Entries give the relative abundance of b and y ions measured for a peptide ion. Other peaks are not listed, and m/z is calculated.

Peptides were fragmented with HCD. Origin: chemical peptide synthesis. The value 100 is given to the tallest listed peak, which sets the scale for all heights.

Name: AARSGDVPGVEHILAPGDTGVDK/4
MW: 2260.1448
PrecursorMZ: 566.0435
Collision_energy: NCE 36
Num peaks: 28
147.1128 6 y1
262.1397 11 y2
279.6352 3 b6++
299.1826 1 b3
394.6929 21 y8++
418.2296 6 y4
443.2361 1 b5
519.2773 12 y5
558.2631 100 b6
588.7914 17 b12++
611.8250 1 y12++
634.3219 5 b20+++
645.3335 7 b13++
657.3315 23 b7
691.3257 13 y7
701.8755 5 b14++
737.3940 2 b15++
754.3842 2 b8
754.3912 2 y15++
788.3785 30 y8
802.9175 7 y16++
811.4057 1 b9
859.4156 11 y9
910.4741 2 b10
972.4996 9 y10
1039.5167 10 b11
1085.5837 1 y11
1222.6426 1 y12

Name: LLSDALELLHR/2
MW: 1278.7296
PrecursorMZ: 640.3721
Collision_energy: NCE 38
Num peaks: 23
175.1190 44 y1
227.1754 36 b2
312.1779 24 y2
314.2074 3 b3
334.1979 1 y5++
390.7400 3 y6++
425.2619 21 y3
426.2585 5 y7++
429.2344 2 b4
483.7720 2 y8++
500.2715 5 b5
527.2880 4 y9++
538.3460 39 y4
583.8300 2 y10++
613.3555 1 b6
667.3886 46 y5
742.3981 3 b7
780.4727 34 y6
851.5098 45 y7
855.4822 1 b8
966.5367 24 y8
1053.5687 100 y9
1166.6528 11 y10

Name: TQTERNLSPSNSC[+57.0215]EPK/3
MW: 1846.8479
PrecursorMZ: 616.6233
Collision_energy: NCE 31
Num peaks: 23
147.1128 10 y1
230.1135 26 b2
244.1656 22 y2
365.6776 9 b6++
422.2196 10 b7++
459.7029 50 y8++
460.2038 17 b4
465.7356 9 b8++
503.2189 4 y9++
616.3049 46 b5
616.7824 100 y11++
620.2708 8 y5
694.8330 5 y12++
730.3478 15 b6
734.3138 13 y6
759.3543 8 y13++
809.8781 56 y14++
821.3458 17 y7
843.4319 11 b7
873.9074 6 y15++
918.3986 64 y8
930.4639 26 b8
1005.4306 9 y9

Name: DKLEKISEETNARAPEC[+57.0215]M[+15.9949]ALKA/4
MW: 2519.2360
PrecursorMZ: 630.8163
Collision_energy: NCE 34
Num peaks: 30
218.1499 100 y2
244.1292 48 b2
315.1747 5 b8+++
331.2340 12 y3
357.2133 28 b3
364.2211 7 b6++
402.2711 7 y4
407.7371 5 b7++
486.2558 23 b4
505.5985 3 b13+++
529.2775 9 b14+++
536.7797 6 b9++
587.3035 21 b10++
604.6426 18 b16+++
617.3076 12 y11++
657.9862 22 b17+++
674.3290 16 y12++
679.0031 10 y18+++
722.0173 6 y19+++
724.8528 26 y13++
727.4349 11 b6
757.8941 10 b13++
759.7120 11 y20+++
789.3741 19 y14++
793.4127 9 b14++
853.8954 16 y15++
897.4114 38 y16++
906.4603 21 b16++
953.9535 6 y17++
986.4756 16 b17++